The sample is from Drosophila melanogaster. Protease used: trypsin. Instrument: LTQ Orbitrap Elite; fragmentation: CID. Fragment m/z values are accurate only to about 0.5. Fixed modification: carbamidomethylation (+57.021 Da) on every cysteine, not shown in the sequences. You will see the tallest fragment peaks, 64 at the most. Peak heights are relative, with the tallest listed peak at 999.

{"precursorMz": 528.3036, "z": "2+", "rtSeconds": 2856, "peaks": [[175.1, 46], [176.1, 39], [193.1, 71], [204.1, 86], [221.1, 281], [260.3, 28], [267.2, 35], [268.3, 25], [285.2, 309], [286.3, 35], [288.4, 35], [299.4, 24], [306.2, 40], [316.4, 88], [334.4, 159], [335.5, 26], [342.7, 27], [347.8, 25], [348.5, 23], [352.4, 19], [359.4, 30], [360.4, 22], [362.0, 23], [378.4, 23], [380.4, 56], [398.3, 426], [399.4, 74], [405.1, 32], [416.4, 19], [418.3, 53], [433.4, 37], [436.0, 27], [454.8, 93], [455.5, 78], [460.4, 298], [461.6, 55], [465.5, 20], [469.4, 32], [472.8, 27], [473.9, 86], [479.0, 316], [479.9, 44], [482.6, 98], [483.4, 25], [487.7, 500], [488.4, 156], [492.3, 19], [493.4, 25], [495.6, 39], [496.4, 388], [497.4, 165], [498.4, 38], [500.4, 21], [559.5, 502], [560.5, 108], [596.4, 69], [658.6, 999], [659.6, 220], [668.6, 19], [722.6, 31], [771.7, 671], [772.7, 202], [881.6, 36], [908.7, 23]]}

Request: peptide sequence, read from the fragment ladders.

Charge 2+ and m/z 528.3036 put the neutral mass of the precursor at 1054.593 Da.

We read the y series from the C-terminus, starting from water plus a proton (19.018):
y1 175.1: +156.1 = R
y2 288.4: +113.3 = L/I
y3 359.4: +71.0 = A
y4 460.4: +101.0 = T
y5 559.5: +99.1 = V
y6 658.6: +99.1 = V
y7 771.7: +113.1 = L/I
y8 908.7: +137.0 = H
From the last y ion to the whole peptide (MH+): 146.9 = maybe F, or M(+15.99)

b series, N-terminal residue first, counted from a proton (1.007):
b2 285.2: +284.2 = possibly F + H, or H + M(+15.99), or K/Q + R
b3 398.3: +113.1 = L/I
b4 497.4: +99.1 = V
b5 596.4: +99.0 = V
b? 881.6: +285.2 = possibly E + R, or V + W
MH+ less water exceeds the last b ion by 156.0, corresponding to R

Sequence with mass gaps: (146.9 Da)HLVVTALR. Mass does not tell L from I, so L stands for either.

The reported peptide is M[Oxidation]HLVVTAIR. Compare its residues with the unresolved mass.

M[Oxidation] weighs 147.035, for the gap of 146.9.
Total: 1054.596 Da calculated, 1054.593 Da from the precursor.

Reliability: 99%
Fragment annotation:
- y1, 175.1
- b2-H2O, 267.2
- b2, 285.2
- y2, 288.4
- y3, 359.4
- b3-H2O, 380.4
- b3, 398.3
- b3 iso1, 399.4
- y8²⁺, 454.8
- y4, 460.4
- y4 iso1, 461.6
- a4, 469.4
- b4, 497.4
- b4 iso1, 498.4
- y5, 559.5
- y5 iso1, 560.5
- b5, 596.4
- y6, 658.6
- y6 iso1, 659.6
- y7, 771.7
- y7 iso1, 772.7
- b8, 881.6
- y8, 908.7